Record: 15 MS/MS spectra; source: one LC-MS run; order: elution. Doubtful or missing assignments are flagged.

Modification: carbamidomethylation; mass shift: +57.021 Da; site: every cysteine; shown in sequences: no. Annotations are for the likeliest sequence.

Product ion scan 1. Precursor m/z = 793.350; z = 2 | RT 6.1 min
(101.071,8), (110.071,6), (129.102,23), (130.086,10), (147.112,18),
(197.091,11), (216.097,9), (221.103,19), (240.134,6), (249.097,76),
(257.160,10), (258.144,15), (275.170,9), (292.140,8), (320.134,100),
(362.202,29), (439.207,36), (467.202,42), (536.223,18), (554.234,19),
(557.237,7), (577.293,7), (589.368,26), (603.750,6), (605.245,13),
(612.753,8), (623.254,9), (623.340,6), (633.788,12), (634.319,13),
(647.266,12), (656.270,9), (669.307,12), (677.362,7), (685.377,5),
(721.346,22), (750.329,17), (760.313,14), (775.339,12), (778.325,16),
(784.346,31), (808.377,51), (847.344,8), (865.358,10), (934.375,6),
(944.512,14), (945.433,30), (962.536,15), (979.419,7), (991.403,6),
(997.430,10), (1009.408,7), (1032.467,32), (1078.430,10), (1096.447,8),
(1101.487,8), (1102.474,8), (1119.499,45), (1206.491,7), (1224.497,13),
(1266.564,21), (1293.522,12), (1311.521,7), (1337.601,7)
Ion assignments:
147.11	y1
275.17	y2
362.20	y3
577.29	y5
634.32	y6
721.35	y7
808.38	y8
945.43	y9
1032.47	y10
1119.50	y11
1266.56	y12
633.79	y12(2+)
1337.60	y13
669.31	y13(2+)
249.10	b2
320.13	b3
467.20	b4
554.23	b5
778.33	b7
865.36	b8
1009.41	b10
1096.45	b11
1224.50	b12
612.75	b12(2+)
1311.52	b13
656.27	b13(2+)
129.10	y1-H2O
130.09	y1-NH3
257.16	y2-H2O
258.14	y2-NH3
1101.49	y11-H2O
1102.47	y11-NH3
536.22	b5-H2O
623.25	b6-H2O
760.31	b7-H2O
847.34	b8-H2O
934.38	b9-H2O
991.40	b10-H2O
1078.43	b11-H2O
1206.49	b12-H2O
603.75	b12-H2O(2+)
1293.52	b13-H2O
647.27	b13-H2O(2+)
221.10	a2
292.14	a3
439.21	a4
750.33	a7
784.35	precursor-H2O(2+)
216.10	int SQ
101.07	imm Q
110.07	imm H
Sequence: [Gln->pyro-Glu]-QHAFSSHSSGSQSQK (prob. 0.99)
Calculated monoisotopic mass: 1584.6917 Da; Organism: Homo sapiens; Residues whose order the peaks leave open: Q1-H2

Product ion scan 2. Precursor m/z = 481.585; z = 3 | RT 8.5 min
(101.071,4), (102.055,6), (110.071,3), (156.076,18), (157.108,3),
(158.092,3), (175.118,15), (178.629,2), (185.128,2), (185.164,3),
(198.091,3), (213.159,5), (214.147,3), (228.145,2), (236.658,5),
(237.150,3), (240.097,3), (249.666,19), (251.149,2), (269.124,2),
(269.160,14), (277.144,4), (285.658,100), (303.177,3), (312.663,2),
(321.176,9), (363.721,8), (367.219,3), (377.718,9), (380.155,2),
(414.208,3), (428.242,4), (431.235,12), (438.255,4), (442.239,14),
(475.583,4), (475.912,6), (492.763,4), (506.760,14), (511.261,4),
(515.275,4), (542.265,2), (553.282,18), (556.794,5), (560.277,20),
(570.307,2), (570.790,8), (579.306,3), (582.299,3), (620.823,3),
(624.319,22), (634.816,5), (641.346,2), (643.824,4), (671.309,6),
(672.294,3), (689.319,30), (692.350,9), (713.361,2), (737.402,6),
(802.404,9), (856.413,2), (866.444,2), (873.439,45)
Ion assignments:
175.12	y1
303.18	y2
431.24	y3
560.28	y4
689.32	y5
802.40	y6
873.44	y7
643.82	y11(2+)
157.11	b2(2+)
228.15	b4(2+)
570.31	b5
285.66	b5(2+)
641.35	b6
321.18	b6(2+)
377.72	b7(2+)
442.24	b8(2+)
506.76	b9(2+)
570.79	b10(2+)
634.82	b11(2+)
158.09	y1-NH3
414.21	y3-NH3
542.27	y4-H2O
671.31	y5-H2O
672.29	y5-NH3
856.41	y7-NH3
367.22	b3-NH3
438.26	b4-NH3
553.28	b5-NH3
277.14	b5-NH3(2+)
624.32	b6-NH3
312.66	b6-NH3(2+)
737.40	b7-NH3
866.44	b8-NH3
475.58	precursor-H2O(3+)
475.91	precursor-NH3(3+)
185.13	int AL
101.07	imm Q
102.06	imm E
Sequence: RRAADALEEQQR (prob. 0.99)
Calculated monoisotopic mass: 1441.7386 Da; Organism: Homo sapiens; Residues whose order the peaks leave open: none

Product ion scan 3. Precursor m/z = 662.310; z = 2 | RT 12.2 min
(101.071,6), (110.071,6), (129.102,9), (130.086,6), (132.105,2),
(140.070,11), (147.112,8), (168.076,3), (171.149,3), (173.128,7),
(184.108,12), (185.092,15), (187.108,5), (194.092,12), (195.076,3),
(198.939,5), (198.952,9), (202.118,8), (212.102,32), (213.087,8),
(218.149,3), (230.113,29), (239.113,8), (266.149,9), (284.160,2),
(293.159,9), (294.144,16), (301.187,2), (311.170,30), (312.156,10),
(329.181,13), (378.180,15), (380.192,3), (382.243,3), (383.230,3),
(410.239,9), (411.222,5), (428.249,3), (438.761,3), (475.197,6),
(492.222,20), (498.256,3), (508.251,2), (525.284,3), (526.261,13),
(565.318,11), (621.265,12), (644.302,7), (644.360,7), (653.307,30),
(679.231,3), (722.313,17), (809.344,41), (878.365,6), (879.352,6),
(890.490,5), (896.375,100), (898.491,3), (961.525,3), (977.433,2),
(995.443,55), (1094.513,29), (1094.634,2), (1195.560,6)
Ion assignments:
147.11	y1
218.15	y2
378.18	y3
492.22	y4
621.27	y5
722.31	y6
809.34	y7
896.38	y8
995.44	y9
1094.51	y10
1195.56	y11
230.11	b2
329.18	b3
428.25	b4
129.10	y1-H2O
130.09	y1-NH3
475.20	y4-NH3
878.37	y8-H2O
879.35	y8-NH3
977.43	y9-H2O
212.10	b2-H2O
213.09	b2-NH3
311.17	b3-H2O
312.16	b3-NH3
410.24	b4-H2O
411.22	b4-NH3
498.26	b5-NH3
101.07	a1
202.12	a2
301.19	a3
653.31	precursor-H2O(2+)
187.11	int VS
Sequence: QTVVSSTENCAK (prob. 0.99)
Calculated monoisotopic mass: 1322.6136 Da; Organism: Homo sapiens; Residues whose order the peaks leave open: none

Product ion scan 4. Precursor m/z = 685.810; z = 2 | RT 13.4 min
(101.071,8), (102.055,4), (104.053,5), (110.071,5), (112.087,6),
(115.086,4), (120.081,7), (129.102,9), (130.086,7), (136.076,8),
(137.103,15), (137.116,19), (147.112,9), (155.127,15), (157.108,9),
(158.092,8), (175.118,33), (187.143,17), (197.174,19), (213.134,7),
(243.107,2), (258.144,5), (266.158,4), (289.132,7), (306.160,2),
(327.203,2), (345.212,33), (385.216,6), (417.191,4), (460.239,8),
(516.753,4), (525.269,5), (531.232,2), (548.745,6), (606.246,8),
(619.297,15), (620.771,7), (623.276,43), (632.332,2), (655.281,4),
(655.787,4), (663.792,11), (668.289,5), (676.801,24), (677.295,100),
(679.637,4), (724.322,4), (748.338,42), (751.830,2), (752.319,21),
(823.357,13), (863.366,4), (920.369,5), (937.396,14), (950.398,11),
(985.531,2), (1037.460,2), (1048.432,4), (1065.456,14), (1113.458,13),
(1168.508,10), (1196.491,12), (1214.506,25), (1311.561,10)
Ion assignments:
175.12	y1
306.16	y2
619.30	y5
748.34	y6
863.37	y7
950.40	y8
1113.46	y9
1214.51	y10
623.28	b5
752.32	b6
823.36	b7
937.40	b8
1065.46	b9
1196.49	b10
157.11	y1-H2O
158.09	y1-NH3
289.13	y2-NH3
417.19	y3-NH3
531.23	y4-NH3
606.25	b5-NH3
920.37	b8-NH3
1048.43	b9-NH3
724.32	a6
1037.46	a9
1168.51	a10
676.80	precursor-H2O(2+)
677.30	precursor-NH3(2+)
243.11	int NQ
101.07	imm Q
102.06	imm E
104.05	imm M
112.09	imm R-NH3
136.08	imm Y
Sequence: RTYSDEANQMR (prob. 0.99)
Calculated monoisotopic mass: 1369.6045 Da; Organism: Homo sapiens; Residues whose order the peaks leave open: none

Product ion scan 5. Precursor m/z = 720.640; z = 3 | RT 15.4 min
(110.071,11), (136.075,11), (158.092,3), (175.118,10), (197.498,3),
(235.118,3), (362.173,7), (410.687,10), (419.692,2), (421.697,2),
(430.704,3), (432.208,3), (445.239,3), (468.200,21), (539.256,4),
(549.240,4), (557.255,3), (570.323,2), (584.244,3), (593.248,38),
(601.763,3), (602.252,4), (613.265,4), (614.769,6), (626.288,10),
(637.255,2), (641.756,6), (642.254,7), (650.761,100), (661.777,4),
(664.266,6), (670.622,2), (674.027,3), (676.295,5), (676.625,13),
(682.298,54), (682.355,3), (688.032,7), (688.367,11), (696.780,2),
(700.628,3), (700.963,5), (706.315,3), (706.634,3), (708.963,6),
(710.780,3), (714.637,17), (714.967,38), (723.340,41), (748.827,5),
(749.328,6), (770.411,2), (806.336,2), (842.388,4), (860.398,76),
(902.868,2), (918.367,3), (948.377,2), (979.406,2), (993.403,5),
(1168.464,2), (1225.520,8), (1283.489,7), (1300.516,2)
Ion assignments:
175.12	y1
539.26	y5
626.29	y6
723.34	y7
362.17	y7(2+)
860.40	y8
430.70	y8(2+)
1225.52	y11
613.27	y11(2+)
748.83	y13(2+)
806.34	y14(2+)
682.30	y18(3+)
549.24	b5
664.27	b6
410.69	b7(2+)
468.20	b8(2+)
593.25	b10(2+)
1300.52	b11
650.76	b11(2+)
993.40	b18(2+)
158.09	y1-NH3
706.32	y7-NH3
842.39	y8-H2O
421.70	y8-H2O(2+)
661.78	y12-H2O(2+)
918.37	b8-NH3
1168.46	b10-NH3
584.24	b10-H2O(2+)
1283.49	b11-NH3
641.76	b11-H2O(2+)
642.25	b11-NH3(2+)
710.78	b12-NH3(2+)
902.87	b17-H2O(2+)
714.64	precursor-H2O(3+)
714.97	precursor-NH3(3+)
235.12	int HP
110.07	imm H
136.08	imm Y
749.33	y13(2+) iso1
Sequence: DGYGRDRDYSDHPSGGSYR (prob. 0.99)
Calculated monoisotopic mass: 2158.9053 Da; Residues whose order the peaks leave open: G2-R5, Y9-S10, G15-Y18

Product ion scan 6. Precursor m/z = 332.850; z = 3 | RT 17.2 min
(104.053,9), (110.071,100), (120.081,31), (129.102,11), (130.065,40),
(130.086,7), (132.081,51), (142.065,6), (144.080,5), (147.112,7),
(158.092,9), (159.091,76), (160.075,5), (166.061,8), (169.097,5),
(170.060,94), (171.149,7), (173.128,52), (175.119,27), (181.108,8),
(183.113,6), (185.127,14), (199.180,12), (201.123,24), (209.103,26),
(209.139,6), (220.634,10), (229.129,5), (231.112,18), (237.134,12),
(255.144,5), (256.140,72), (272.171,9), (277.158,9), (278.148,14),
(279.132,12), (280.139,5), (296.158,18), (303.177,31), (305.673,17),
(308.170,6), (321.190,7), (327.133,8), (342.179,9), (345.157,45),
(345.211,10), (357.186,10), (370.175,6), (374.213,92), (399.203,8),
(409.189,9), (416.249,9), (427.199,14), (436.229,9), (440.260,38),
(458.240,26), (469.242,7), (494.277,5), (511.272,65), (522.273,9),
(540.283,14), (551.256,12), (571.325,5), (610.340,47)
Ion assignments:
175.12	y1
303.18	y3
374.21	y4
511.27	y5
256.14	y5(2+)
610.34	y6
305.67	y6(2+)
158.09	y1-NH3
229.13	y2-NH3
357.19	y4-NH3
173.13	int TV-CO
181.11	int HA-CO
183.11	int TV-H2O
201.12	int TV
209.10	int HA
209.14	int VH-CO
237.13	int VH
308.17	int VHA
110.07	imm H
159.09	imm W
Sequence: WTVVHAGAR (prob. 0.99)
Calculated monoisotopic mass: 995.5301 Da; Organism: Homo sapiens; Residues whose order the peaks leave open: W1-V3, G7-A8

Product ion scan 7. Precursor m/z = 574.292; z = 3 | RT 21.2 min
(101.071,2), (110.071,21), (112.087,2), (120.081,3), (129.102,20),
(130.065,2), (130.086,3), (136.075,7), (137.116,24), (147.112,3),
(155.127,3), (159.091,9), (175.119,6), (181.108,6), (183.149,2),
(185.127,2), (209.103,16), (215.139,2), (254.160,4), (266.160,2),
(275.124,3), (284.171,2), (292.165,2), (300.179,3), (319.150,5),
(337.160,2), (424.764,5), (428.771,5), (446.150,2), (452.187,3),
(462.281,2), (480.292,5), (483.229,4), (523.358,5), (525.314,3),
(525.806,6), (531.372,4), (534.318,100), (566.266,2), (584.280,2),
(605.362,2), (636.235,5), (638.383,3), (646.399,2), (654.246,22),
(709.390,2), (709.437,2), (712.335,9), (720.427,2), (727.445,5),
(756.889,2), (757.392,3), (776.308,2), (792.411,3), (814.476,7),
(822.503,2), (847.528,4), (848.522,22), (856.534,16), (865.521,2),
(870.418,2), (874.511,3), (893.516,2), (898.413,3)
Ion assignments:
175.12	y1
727.45	y7
814.48	y8
534.32	y10(2+)
756.89	y14(2+)
792.41	y15(2+)
209.10	b2
337.16	b3
452.19	b4
654.25	b6
709.44	y7-H2O
525.31	y10-H2O(2+)
525.81	y10-NH3(2+)
319.15	b3-H2O
636.24	b6-H2O
181.11	a2
185.13	int IA
215.14	int TL
254.16	int PR
446.15	int QDSD
101.07	imm Q
110.07	imm H
112.09	imm R-NH3
757.39	y14(2+) iso1
Sequence: HAQDSDPRSPTLGIAR (prob. 0.99)
Calculated monoisotopic mass: 1719.8652 Da; Organism: Homo sapiens; Residues whose order the peaks leave open: S5-D6, P7-R8, P10-A15

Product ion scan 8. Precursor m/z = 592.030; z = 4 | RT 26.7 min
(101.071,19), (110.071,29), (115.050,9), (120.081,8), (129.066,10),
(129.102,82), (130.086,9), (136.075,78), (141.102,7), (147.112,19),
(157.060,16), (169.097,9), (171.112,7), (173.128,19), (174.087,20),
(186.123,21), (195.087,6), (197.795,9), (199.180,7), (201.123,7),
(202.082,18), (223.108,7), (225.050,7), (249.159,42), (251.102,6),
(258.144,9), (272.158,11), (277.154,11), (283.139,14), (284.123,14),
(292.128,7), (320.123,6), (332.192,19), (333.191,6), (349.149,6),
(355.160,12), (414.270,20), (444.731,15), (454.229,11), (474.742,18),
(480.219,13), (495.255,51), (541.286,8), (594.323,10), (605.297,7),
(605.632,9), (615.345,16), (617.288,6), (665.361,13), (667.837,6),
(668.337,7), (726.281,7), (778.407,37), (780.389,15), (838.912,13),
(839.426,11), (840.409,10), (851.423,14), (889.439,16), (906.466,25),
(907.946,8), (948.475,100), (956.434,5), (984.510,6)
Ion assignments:
147.11	y1
332.19	y3
495.26	y4
594.32	y5
665.36	y6
780.39	y7
851.42	y8
948.48	y9
474.74	y9(2+)
202.08	b2
129.10	y1-H2O
130.09	y1-NH3
258.14	y2-NH3
174.09	a2
115.05	int GG
141.10	int PA-CO
169.10	int PA
171.11	int GL
186.12	int GK
195.09	int HG
223.11	int SY-CO
251.10	int SY
284.12	int PAD
349.15	int YGQ
355.16	int PADA
454.23	int PADAV
617.29	int PADAVY
101.07	imm Q
110.07	imm H
136.08	imm Y
Sequence: NSSYVHGGLDSN[Deamidated]GKPADAVYGQK (prob. 0.70); alternatively N[Deamidated]SSYVHGGLDSNGKPADAVYGQK (prob. 0.20); alternatively NSSYVHGGLDSNGKPADAVYGQK selected as M+1 (prob. 0.10)
Organism: Homo sapiens

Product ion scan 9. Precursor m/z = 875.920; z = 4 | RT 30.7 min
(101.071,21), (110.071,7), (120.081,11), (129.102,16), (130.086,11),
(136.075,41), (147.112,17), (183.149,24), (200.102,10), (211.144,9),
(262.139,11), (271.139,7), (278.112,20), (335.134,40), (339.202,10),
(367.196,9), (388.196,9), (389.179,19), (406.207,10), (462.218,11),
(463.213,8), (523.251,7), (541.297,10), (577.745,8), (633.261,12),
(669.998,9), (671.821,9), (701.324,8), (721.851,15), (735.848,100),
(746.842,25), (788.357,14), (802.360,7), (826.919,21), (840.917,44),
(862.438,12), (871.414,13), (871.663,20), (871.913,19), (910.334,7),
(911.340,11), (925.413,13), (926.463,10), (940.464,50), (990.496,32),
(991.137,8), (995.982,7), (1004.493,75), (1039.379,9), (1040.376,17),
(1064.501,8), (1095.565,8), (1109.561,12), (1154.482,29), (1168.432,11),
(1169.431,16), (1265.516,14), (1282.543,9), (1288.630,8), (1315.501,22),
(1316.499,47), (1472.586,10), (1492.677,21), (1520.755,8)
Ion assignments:
147.11	y1
367.20	y3
701.32	y6
788.36	y7
925.41	y8
463.21	y8(2+)
1154.48	y11
577.75	y11(2+)
1282.54	y12
1492.68	y14
746.84	y14(2+)
671.82	b11(2+)
735.85	b12(2+)
523.25	b13(3+)
840.92	b14(2+)
940.46	b16(2+)
1004.49	b17(2+)
670.00	b17(3+)
1109.56	b19(2+)
129.10	y1-H2O
130.09	y1-NH3
1265.52	y12-NH3
633.26	y12-NH3(2+)
802.36	y15-NH3(2+)
995.98	b17-NH3(2+)
871.41	precursor-NH3(4+)
183.15	int PI-CO
200.10	int AQ
211.14	int PI
278.11	int NY
335.13	int GNY
339.20	int QPI
101.07	imm Q
110.07	imm H
136.08	imm Y
871.66	precursor-NH3(4+) iso1
871.91	precursor-NH3(4+) iso2
Sequence: RRQTNNQNWGSQPIAQQPLQGGDHSGNYGYK selected as M+1 (prob. 0.90)
Calculated monoisotopic mass: 3498.6526 Da; Organism: Homo sapiens; Residues whose order the peaks leave open: R1-S11, A15-Q16, P18-L19, G21-D23, G26-Y28, G29-Y30

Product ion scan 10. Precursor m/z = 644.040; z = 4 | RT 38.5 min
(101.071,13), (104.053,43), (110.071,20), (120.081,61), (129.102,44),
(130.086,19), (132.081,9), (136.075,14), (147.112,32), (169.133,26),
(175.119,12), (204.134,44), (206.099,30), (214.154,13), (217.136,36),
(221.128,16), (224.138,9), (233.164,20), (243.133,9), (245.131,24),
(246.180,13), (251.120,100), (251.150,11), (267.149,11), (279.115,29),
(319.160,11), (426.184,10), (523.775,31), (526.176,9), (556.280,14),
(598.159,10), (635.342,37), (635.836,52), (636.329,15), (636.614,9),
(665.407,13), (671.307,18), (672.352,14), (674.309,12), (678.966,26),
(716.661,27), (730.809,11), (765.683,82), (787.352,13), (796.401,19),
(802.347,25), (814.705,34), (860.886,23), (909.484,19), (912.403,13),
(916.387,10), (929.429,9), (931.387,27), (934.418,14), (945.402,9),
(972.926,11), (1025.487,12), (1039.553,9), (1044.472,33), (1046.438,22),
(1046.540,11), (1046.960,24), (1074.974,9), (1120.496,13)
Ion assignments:
147.11	y1
204.13	y2
319.16	y3
674.31	y12(2+)
678.97	y18(3+)
716.66	y19(3+)
765.68	y20(3+)
814.71	y21(3+)
279.12	b2
426.18	b3
129.10	y1-H2O
130.09	y1-NH3
945.40	y17-NH3(2+)
251.12	a2
101.07	imm Q
104.05	imm M
120.08	imm F
Sequence: MFFIQACRGDETDRGVDQQDGK (prob. 0.90)
Calculated monoisotopic mass: 2572.1435 Da; Organism: Homo sapiens; Residues whose order the peaks leave open: Q5-D10, E11-Q19

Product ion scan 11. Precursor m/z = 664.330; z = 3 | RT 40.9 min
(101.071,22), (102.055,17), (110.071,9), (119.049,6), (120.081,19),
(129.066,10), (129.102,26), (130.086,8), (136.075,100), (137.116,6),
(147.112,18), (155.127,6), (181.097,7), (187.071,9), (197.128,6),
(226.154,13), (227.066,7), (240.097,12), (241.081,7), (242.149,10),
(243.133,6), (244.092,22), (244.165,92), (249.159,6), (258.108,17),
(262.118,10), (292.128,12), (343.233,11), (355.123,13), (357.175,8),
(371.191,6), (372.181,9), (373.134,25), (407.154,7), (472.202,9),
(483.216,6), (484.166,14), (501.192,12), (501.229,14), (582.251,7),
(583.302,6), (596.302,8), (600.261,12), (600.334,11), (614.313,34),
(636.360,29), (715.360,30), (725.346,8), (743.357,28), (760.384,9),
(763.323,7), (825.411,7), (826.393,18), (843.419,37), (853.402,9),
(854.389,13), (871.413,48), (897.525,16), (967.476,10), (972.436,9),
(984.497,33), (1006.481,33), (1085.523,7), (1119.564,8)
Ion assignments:
147.11	y1
244.17	y2
343.23	y3
600.33	y5
715.36	y6
843.42	y7
1006.48	y8
1119.56	y9
501.23	b4
614.31	b5
743.36	b6
871.41	b7
984.50	b8
129.10	y1-H2O
130.09	y1-NH3
226.15	y2-H2O
583.30	y5-NH3
825.41	y7-H2O
826.39	y7-NH3
483.22	b4-H2O
596.30	b5-H2O
725.35	b6-H2O
853.40	b7-H2O
854.39	b7-NH3
967.48	b8-NH3
197.13	int VP
240.10	int EQ-H2O
242.15	int QL
243.13	int EL
244.09	int NE
258.11	int EQ
292.13	int YQ
355.12	int NEE-H2O
357.18	int QEV
371.19	int LEQ
373.13	int NEE
407.15	int YQD
472.20	int DQEV
501.19	int QDQE
101.07	imm Q
102.06	imm E
136.08	imm Y
Sequence: KNEELEQLYQDQEVPK selected as M+1 (prob. 0.90)
Calculated monoisotopic mass: 1988.9691 Da; Organism: Homo sapiens; Residues whose order the peaks leave open: K1-E4, Q12-E13

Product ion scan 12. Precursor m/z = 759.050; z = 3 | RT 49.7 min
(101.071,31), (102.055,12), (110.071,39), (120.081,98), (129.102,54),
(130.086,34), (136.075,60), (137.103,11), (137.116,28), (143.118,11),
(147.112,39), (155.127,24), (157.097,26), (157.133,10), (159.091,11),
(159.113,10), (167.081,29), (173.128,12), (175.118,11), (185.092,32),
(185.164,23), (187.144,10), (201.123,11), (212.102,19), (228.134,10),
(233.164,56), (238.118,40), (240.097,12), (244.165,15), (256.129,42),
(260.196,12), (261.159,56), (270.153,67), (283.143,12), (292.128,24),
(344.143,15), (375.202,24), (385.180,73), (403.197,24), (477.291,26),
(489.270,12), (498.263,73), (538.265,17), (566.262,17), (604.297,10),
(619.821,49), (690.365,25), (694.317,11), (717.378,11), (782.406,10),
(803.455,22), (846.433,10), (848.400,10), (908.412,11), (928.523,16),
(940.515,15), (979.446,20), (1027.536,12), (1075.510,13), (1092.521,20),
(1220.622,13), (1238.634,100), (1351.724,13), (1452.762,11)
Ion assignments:
147.11	y1
260.20	y2
690.37	y6
803.46	y7
940.52	y8
1027.54	y9
1238.63	y11
619.82	y11(2+)
1351.72	y12
1452.76	y13
185.09	b2
256.13	b3
403.20	b4
566.26	b5
694.32	b6
129.10	y1-H2O
130.09	y1-NH3
1220.62	y11-H2O
782.41	y14-NH3(2+)
846.43	y15-NH3(2+)
167.08	b2-H2O
238.12	b3-H2O
157.10	a2
228.13	a3
375.20	a4
538.27	a5
212.10	int PN
292.13	int YQ
101.07	imm Q
102.06	imm E
110.07	imm H
120.08	imm F
136.08	imm Y
Sequence: PSAFYQQTLPNSHLTEEALK selected as M+1 (prob. 0.90)
Calculated monoisotopic mass: 2273.1328 Da; Organism: Homo sapiens; Residues whose order the peaks leave open: P1-S2, P10-N11, T15-A18

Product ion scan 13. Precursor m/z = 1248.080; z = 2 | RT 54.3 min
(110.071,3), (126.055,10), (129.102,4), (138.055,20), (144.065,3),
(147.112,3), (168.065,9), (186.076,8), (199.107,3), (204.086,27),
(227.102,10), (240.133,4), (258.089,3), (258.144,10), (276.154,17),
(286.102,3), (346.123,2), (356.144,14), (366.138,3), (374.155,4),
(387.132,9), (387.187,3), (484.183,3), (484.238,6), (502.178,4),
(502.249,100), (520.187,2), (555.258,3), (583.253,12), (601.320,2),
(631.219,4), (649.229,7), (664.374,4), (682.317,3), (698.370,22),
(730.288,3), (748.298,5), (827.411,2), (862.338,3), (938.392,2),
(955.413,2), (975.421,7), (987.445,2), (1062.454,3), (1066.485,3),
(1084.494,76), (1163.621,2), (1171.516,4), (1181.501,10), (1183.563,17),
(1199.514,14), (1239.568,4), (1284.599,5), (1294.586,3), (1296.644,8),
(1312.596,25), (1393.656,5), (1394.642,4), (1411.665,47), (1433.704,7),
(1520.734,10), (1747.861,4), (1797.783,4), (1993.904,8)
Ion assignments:
147.11	y1
276.15	y2
502.25	y4
601.32	y5
698.37	y6
827.41	y7
987.45	y8
1084.49	y9
1183.56	y10
1296.64	y11
1433.70	y12
1520.73	y13
1747.86	y15
520.19	b5
649.23	b6
748.30	b7
862.34	b8
975.42	b9
1062.45	b10
1199.51	b11
1312.60	b12
1411.67	b13
1797.78	b16
1993.90	b18
129.10	y1-H2O
258.14	y2-H2O
387.19	y3-H2O
484.24	y4-H2O
1066.49	y9-H2O
286.10	b3-H2O
502.18	b5-H2O
631.22	b6-H2O
730.29	b7-H2O
1181.50	b11-H2O
1294.59	b12-H2O
1393.66	b13-H2O
1394.64	b13-NH3
1171.52	a11
1284.60	a12
1239.57	precursor-NH3(2+)
199.11	int EP-CO
227.10	int EP
258.09	int PC
346.12	int SEE
356.14	int PEE
387.13	int PCE
484.18	int PCEP
583.25	int PCEPV
110.07	imm H
Sequence: DTSSEEVNLSHIVPCEPVPEEK (prob. 0.99)
Calculated monoisotopic mass: 2494.1533 Da; Organism: Homo sapiens; Residues whose order the peaks leave open: D1-E5, P19-E20

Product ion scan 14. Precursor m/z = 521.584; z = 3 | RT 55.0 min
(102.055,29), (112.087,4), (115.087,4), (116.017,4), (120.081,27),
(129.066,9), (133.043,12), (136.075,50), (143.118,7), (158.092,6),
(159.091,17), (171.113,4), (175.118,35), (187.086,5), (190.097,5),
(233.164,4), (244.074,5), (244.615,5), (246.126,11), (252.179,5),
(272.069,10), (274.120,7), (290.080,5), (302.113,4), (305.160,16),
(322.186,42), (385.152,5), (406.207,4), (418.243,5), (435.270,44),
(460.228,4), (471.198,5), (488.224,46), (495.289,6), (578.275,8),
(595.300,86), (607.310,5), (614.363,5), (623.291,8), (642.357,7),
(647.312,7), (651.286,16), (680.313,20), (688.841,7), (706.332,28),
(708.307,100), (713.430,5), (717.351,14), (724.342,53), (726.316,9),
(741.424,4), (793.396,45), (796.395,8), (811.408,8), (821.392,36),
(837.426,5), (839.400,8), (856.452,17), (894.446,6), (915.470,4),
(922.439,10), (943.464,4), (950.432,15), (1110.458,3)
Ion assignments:
175.12	y1
322.19	y2
435.27	y3
595.30	y4
724.34	y5
837.43	y6
894.45	y7
607.31	y9(2+)
688.84	y10(2+)
717.35	y11(2+)
726.32	b6
839.40	b7
158.09	y1-NH3
305.16	y2-NH3
418.24	y3-NH3
578.28	y4-NH3
706.33	y5-H2O
488.22	b4-H2O
244.62	b4-H2O(2+)
651.29	b5-H2O
708.31	b6-H2O
821.39	b7-H2O
950.43	b8-H2O
1110.46	b9-H2O
102.06	a1
811.41	a7
143.12	int GL-CO
171.11	int GL
246.13	int CL-CO
272.07	int EC-H2O
274.12	int CL
290.08	int EC
112.09	imm R-NH3
120.08	imm F
133.04	imm C(cam)
136.08	imm Y
Sequence: EGYRYGLECLFR (prob. 0.99)
Calculated monoisotopic mass: 1561.7347 Da; Organism: Homo sapiens; Residues whose order the peaks leave open: R4-Y5

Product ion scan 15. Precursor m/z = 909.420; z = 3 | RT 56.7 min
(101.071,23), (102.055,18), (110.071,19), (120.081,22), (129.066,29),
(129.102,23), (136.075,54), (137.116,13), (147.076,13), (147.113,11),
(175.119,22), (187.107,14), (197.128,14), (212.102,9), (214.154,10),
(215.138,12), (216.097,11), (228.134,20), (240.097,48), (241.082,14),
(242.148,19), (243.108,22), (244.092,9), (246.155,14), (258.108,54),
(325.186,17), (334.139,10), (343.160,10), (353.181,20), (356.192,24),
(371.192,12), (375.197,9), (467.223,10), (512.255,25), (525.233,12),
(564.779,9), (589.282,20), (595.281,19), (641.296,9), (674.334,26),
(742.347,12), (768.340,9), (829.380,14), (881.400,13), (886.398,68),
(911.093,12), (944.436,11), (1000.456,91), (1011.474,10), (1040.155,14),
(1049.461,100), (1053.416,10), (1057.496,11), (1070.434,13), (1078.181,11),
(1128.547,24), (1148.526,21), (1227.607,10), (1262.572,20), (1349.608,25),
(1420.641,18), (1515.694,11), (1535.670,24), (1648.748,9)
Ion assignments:
175.12	y1
246.16	y2
375.20	y3
512.26	y4
641.30	y5
742.35	y6
829.38	y7
886.40	y8
1049.46	y9
525.23	y9(2+)
1148.53	y10
1262.57	y11
1349.61	y12
1420.64	y13
1535.67	y14
768.34	y14(2+)
1648.75	y15
1000.46	y18(2+)
258.11	b2
371.19	b3
240.10	b2-H2O
241.08	b2-NH3
353.18	b3-H2O
467.22	b4-H2O
595.28	b5-H2O
102.06	a1
197.13	int LT-H2O
214.15	int QI-CO
215.14	int LT
228.13	int IN
242.15	int QI
243.11	int NQ
356.19	int QIN
101.07	imm Q
110.07	imm H
136.08	imm Y
Sequence: EQINQLTSYIDASNVYGSTEHEAR selected as M+1 (prob. 0.55); alternatively EQINQ[Deamidated]LTSYIDASNVYGSTEHEAR (prob. 0.30)
Organism: Homo sapiens

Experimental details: The biological material was derived from Homo sapiens. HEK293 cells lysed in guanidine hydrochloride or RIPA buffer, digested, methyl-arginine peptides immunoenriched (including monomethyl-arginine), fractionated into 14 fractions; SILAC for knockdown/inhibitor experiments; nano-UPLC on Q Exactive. Sample conditions: strain: HEK293; material: cells; extract: total proteome; method: SILAC labelling; fraction: 08. The proteins had been digested by trypsin. Fragmentation mode: HCD.